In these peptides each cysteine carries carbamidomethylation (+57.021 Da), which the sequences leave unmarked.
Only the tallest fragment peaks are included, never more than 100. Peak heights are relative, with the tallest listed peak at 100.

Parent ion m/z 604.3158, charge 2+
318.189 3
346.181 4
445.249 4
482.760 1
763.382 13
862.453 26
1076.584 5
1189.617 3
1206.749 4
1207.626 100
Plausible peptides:
1. MK[+86.0368]VASLEESK - low, 40%
Fragment assignments: 763.382 is y7; 862.453 is y8 +V; 1076.584 is y9 +K[+86.0368]; 346.181 is b2 +MK[+86.0368]; 445.249 is b3 +V; 318.189 is a2; 1207.626 is p

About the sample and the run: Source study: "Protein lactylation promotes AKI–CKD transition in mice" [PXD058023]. The sample derives from Mus musculus. The sample: material: kidney. The proteins underwent trypsin digestion. Spectra were acquired on timsTOF Pro. The software merged each recognised isotope cluster into one peak at charge 1.